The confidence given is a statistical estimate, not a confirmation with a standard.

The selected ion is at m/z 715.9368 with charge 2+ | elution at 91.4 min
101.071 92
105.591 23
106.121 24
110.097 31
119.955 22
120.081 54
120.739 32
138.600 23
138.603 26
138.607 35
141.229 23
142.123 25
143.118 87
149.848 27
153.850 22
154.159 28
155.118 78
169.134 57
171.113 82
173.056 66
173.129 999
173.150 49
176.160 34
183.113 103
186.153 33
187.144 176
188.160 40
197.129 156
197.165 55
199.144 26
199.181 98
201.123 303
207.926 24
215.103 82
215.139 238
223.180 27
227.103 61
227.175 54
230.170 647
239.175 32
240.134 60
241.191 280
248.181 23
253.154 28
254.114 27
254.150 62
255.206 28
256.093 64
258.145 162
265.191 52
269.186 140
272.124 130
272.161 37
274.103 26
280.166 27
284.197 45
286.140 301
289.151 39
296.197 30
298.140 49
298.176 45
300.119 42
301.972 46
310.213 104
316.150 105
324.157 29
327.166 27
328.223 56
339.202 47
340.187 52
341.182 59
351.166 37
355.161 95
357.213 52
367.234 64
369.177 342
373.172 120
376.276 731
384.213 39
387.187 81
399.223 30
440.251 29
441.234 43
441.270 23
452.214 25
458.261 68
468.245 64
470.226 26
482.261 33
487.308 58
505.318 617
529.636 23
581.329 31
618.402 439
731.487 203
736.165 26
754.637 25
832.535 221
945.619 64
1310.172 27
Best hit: TVDGLLTLIEK(tmt), 0.99
Elemental formula: C62[13C]4H116N13[15N]O20 | Calculated mass: 1429.8595 Da | Mass error: -0.3 ppm | Intensity explained: 66% | Cleavages seen: 9 of 10 | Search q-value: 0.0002 | Measured neutral mass: 1429.859 Da | Order not fixed by the main ion series: T1-V2
Ion assignments: int(GL-CO) = 143.118, int(GL) = 171.113, int(DG) = 173.056, a2 = 173.129, b2-H2O = 183.113, int(LT-CO) = 187.144, int(LT-H2O) = 197.129, int(LL-CO) = 199.181, b2 = 201.123, int(VD) = 215.103, int(LT) = 215.139, int(LL) = 227.175, cleaved tag = 230.170, int(VDG) = 272.124, int(GLL) = 284.197, int(DGL) = 286.140, b3-H2O = 298.140, int(LLT-H2O) = 310.213, b3 = 316.150, int(LLT) = 328.223, b4-H2O = 355.161, b4 = 373.172, y1 = 376.276, int(DGLL) = 399.223, b5-H2O = 468.245, y2-H2O = 487.308, y2 = 505.318, b6-H2O = 581.329, y3 = 618.402, y4 = 731.487, y5 = 832.535, y6 = 945.619

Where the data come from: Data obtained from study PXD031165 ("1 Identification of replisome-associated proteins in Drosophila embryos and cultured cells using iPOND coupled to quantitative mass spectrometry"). Sampled organism(s): Drosophila melanogaster. The sample: material: whole embryos; time: 3-5 h after egg laying (post-MZT); extract: iPOND streptavidin pull-down of EdU-labelled nascent chromatin; multiplexed conditions: EdU pulse and thymidine chase replicates. Proteolysis: trypsin. For these spectra the fragmentation method was HCD.